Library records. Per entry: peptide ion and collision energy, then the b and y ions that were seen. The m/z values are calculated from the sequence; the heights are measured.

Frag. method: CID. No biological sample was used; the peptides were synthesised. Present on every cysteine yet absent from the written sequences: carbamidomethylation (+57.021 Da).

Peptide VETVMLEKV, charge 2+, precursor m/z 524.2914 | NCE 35
229.118 41 b(2)
246.181 13 y(2)
310.178 1 y(5) 2+
330.166 10 b(3)
375.224 11 y(3)
410.236 3 y(7) 2+
429.234 10 b(4)
465.752 52 b(8) 2+
474.757 4 y(8) 2+
488.308 25 y(4)
560.275 13 b(5)
619.348 27 y(5)
673.359 15 b(6)
718.417 15 y(6)
802.401 36 b(7)
819.464 100 y(7)
930.496 28 b(8)
948.507 5 y(8)

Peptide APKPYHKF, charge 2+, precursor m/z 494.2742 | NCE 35
166.086 1 y(1)
169.097 7 b(2)
279.158 4 b(5) 2+
294.181 11 y(2)
297.192 10 b(3)
346.182 1 y(5) 2+
347.687 2 b(6) 2+
394.245 1 b(4)
410.229 63 y(6) 2+
411.735 100 b(7) 2+
431.240 6 y(3)
458.756 31 y(7) 2+
557.308 5 b(5)
594.303 1 y(4)
691.356 37 y(5)
694.367 19 b(6)
819.451 5 y(6)
916.504 2 y(7)

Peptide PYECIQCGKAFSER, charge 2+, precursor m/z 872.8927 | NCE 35
261.123 7 b(2)
304.162 3 y(2)
390.166 27 b(3)
391.194 26 y(3)
477.727 1 y(8) 2+
538.262 39 y(4)
541.756 1 y(9) 2+
550.197 26 b(4)
598.298 3 y(10) 2+
604.265 1 b(10) 2+
609.299 71 y(5)
663.281 17 b(5)
677.800 1 b(11) 2+
678.313 46 y(11) 2+
721.316 1 b(12) 2+
737.394 14 y(6)
742.835 70 y(12) 2+
791.339 18 b(6)
794.416 61 y(7)
824.366 43 y(13) 2+
951.370 9 b(7)
954.446 82 y(8)
1008.391 4 b(8)
1082.505 100 y(9)
1136.486 23 b(9)
1195.589 30 y(10)
1207.523 21 b(10)
1354.592 17 b(11)
1355.620 42 y(11)
1441.624 3 b(12)
1484.662 11 y(12)
1570.667 10 b(13)
1647.725 1 y(13)

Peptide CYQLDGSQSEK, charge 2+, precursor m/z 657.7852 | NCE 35
276.155 3 y(2)
318.153 1 y(6) 2+
324.101 27 b(2)
363.187 15 y(3)
432.209 1 y(8) 2+
452.160 59 b(3)
491.246 8 y(4)
496.238 4 y(9) 2+
565.244 30 b(4)
578.278 14 y(5)
635.299 79 y(6)
680.271 29 b(5)
737.292 4 b(6)
750.326 99 y(7)
824.324 5 b(7)
863.411 100 y(8)
952.383 7 b(8)
991.469 80 y(9)
1039.415 4 b(9)
1154.532 2 y(10)
1168.458 6 b(10)

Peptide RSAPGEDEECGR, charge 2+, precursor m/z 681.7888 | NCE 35
232.140 2 y(2)
244.140 2 b(2)
299.651 1 b(6) 2+
315.178 11 b(3)
357.164 1 b(7) 2+
383.145 1 y(6) 2+
392.171 33 y(3)
412.230 1 b(4)
469.252 2 b(5)
476.177 1 y(8) 2+
486.207 2 b(9) 2+
521.214 26 y(4)
524.704 7 y(9) 2+
560.222 2 y(10) 2+
566.222 1 b(10) 2+
594.733 3 b(11) 2+
598.294 25 b(6)
603.738 1 y(11) 2+
650.256 96 y(5)
713.321 100 b(7)
765.283 22 y(6)
842.364 24 b(8)
894.326 2 y(7)
951.347 5 y(8)
971.406 41 b(9)
1048.400 25 y(9)
1119.437 11 y(10)
1131.437 6 b(10)
1188.459 8 b(11)
1206.469 19 y(11)

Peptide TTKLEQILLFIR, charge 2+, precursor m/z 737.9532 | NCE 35
288.203 8 y(2)
331.198 7 b(3)
351.195 1 b(6) 2+
435.271 41 y(3)
444.282 24 b(4)
464.279 1 b(8) 2+
516.316 1 y(8) 2+
548.355 48 y(4)
573.324 16 b(5)
594.355 2 b(10) 2+
636.906 100 y(10) 2+
650.897 1 b(11) 2+
661.440 44 y(5)
687.429 11 y(11) 2+
701.383 10 b(6)
774.524 27 y(6)
814.467 18 b(7)
902.582 52 y(7)
927.551 23 b(8)
1031.625 86 y(8)
1040.635 26 b(9)
1144.709 61 y(9)
1187.703 8 b(10)
1272.804 7 y(10)
1300.787 9 b(11)

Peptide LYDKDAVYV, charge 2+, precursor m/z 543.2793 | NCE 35
277.155 19 b(2)
281.150 63 y(2)
318.155 1 b(5) 2+
347.692 1 y(6) 2+
380.218 4 y(3)
392.182 4 b(3)
403.208 5 b(7) 2+
405.206 2 y(7) 2+
451.255 2 y(4)
484.740 95 b(8) 2+
520.277 18 b(4)
566.282 1 y(5)
635.304 2 b(5)
694.377 3 y(6)
706.341 6 b(6)
805.409 100 b(7)
809.404 49 y(7)
968.472 42 b(8)
972.467 5 y(8)

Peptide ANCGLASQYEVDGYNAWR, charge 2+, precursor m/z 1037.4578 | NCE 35
346.118 3 b(3)
361.198 14 y(2)
403.139 1 b(4)
432.235 13 y(3)
516.224 10 b(5)
546.278 41 y(4)
555.254 1 y(9) 2+
587.261 11 b(6)
674.293 5 b(7)
700.815 1 y(11) 2+
709.342 15 y(5)
744.331 1 y(12) 2+
766.363 73 y(6)
802.351 15 b(8)
836.392 1 y(14) 2+
881.390 100 y(7)
944.918 41 y(16) 2+
965.415 27 b(9)
980.458 88 y(8)
1001.939 10 y(17) 2+
1094.457 16 b(10)
1109.501 65 y(9)
1193.526 35 b(11)
1272.564 80 y(10)
1308.552 35 b(12)
1365.574 5 b(13)
1400.623 30 y(11)
1487.655 89 y(12)
1528.637 17 b(14)
1558.692 54 y(13)
1642.680 8 b(15)
1671.776 3 y(14)
1713.717 8 b(16)
1728.798 11 y(15)
1888.828 1 y(16)
1899.797 9 b(17)

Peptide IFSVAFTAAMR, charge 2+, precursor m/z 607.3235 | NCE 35
175.119 3 y(1)
261.160 25 b(2)
275.144 1 y(5) 2+
306.159 13 y(2)
348.192 12 b(3)
377.197 28 y(3)
384.197 2 y(7) 2+
447.260 9 b(4)
448.234 30 y(4)
477.247 10 y(9) 2+
518.297 21 b(5)
549.281 76 y(5)
665.366 11 b(6)
696.350 74 y(6)
766.413 8 b(7)
767.387 78 y(7)
837.451 11 b(8)
866.455 16 y(8)
908.488 5 b(9)
953.487 100 y(9)
1039.528 7 b(10)
1100.556 6 y(10)

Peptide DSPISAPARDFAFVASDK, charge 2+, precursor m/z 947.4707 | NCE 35
300.119 1 b(3)
349.172 6 y(3)
413.203 1 b(4)
420.209 9 y(4)
448.235 1 b(9) 2+
500.235 1 b(5)
500.243 1 y(9) 2+
519.277 4 y(5)
571.272 1 b(6)
578.293 1 y(10) 2+
579.283 1 b(11) 2+
614.801 1 b(12) 2+
662.338 3 y(12) 2+
666.346 4 y(6)
668.325 1 b(7)
688.336 3 b(13) 2+
697.857 2 y(13) 2+
737.383 3 y(7)
739.362 1 b(8)
741.373 3 y(14) 2+
773.388 2 b(15) 2+
797.915 2 y(15) 2+
816.904 2 b(16) 2+
846.441 15 y(16) 2+
884.451 8 y(8)
889.957 100 y(17) 2+
895.463 4 b(9)
999.478 1 y(9)
1010.490 7 b(10)
1155.579 1 y(10)
1157.559 2 b(11)
1226.616 1 y(11)
1228.596 6 b(12)
1323.669 10 y(12)
1375.664 7 b(13)
1394.706 2 y(13)
1474.733 10 b(14)
1481.738 2 y(14)
1545.770 6 b(15)
1594.822 1 y(15)
1632.802 3 b(16)
1691.875 1 y(16)
1747.829 2 b(17)

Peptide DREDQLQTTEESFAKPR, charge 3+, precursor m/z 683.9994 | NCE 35
201.093 1 b(3) 2+
236.156 1 y(4) 2+
272.135 44 b(2)
272.172 44 y(2)
309.690 13 y(5) 2+
322.635 2 b(5) 2+
353.206 35 y(6) 2+
379.177 11 b(6) 2+
400.267 42 y(3)
401.178 17 b(3)
417.727 17 y(7) 2+
443.207 13 b(7) 2+
471.304 95 y(4)
482.248 9 y(8) 2+
493.731 13 b(8) 2+
516.205 39 b(4)
532.772 16 y(9) 2+
544.254 2 b(9) 2+
583.296 31 y(10) 2+
618.372 67 y(5)
644.263 70 b(5)
647.325 21 y(11) 2+
673.297 15 b(11) 2+
703.867 6 y(12) 2+
705.404 100 y(6)
757.348 69 b(6)
767.897 40 y(13) 2+
790.347 3 b(13) 2+
825.410 11 y(14) 2+
825.866 11 b(14) 2+
834.447 88 y(7)
885.406 81 b(7)
889.913 14 b(15) 2+
889.931 14 y(15) 2+
938.440 9 b(16) 2+
963.489 62 y(8)
986.454 33 b(8)
1064.537 37 y(9)
1087.501 20 b(9)
1165.585 35 y(10)
1216.544 16 b(10)
1293.643 5 y(11)
1345.587 11 b(11)
1432.619 3 b(12)
1579.687 4 b(13)
1649.813 1 y(14)
1650.724 9 b(14)